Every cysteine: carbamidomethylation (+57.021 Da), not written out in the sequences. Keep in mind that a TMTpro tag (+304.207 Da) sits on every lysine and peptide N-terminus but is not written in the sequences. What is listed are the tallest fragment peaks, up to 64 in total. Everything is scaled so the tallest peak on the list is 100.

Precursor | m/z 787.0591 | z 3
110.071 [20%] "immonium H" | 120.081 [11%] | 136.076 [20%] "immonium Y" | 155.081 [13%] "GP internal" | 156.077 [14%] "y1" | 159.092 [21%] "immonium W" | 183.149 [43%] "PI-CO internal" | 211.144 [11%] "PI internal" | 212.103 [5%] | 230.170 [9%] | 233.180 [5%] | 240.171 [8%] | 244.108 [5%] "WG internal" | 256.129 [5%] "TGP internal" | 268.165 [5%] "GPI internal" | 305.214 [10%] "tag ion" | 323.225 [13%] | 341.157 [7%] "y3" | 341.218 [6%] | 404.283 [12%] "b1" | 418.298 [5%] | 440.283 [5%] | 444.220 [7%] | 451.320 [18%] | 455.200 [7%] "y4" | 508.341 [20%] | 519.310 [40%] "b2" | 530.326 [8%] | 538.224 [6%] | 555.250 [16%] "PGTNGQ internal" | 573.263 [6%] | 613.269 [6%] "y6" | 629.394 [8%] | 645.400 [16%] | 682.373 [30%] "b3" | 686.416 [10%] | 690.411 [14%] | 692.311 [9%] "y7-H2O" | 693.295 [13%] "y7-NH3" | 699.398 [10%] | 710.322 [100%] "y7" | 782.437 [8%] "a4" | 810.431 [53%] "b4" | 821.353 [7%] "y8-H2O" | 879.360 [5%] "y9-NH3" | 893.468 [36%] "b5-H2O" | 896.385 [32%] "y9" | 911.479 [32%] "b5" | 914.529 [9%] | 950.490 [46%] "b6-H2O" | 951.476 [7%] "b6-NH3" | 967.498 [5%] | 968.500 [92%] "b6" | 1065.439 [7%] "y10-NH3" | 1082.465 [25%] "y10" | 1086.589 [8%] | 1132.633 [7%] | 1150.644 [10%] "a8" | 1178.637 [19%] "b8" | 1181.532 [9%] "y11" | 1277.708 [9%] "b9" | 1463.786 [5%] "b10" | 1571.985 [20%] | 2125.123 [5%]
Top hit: VDYQTGPIVWGEPGTNGQH
ID confidence: very strong
Elemental formula: C99[13C]7H156N26[15N]2O33
Monoisotopic mass: 2358.1565 Da
Mass error: -0.4 ppm
Bond coverage: 14 of 18
Protein: Glucose-6-phosphate isomerase (Gpi, Q6P6V0)
Position in protein: 371-389
Neutral mass: 2358.155 Da
Peptide ends: one end was not made by the enzyme
Order not shown by the fragments: P7-I8, G11-E12, G14-T15, G17-Q18

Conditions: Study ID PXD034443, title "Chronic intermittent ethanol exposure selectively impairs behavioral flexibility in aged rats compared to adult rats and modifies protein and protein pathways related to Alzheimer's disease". The biological material was derived from Rattus norvegicus. Sample conditions: material: hippocampus; time: aged (70 weeks old at start); tmt mix: ethanol gavage and water gavage rats; fraction: 21. Protease: trypsin. MS used: Q Exactive HF.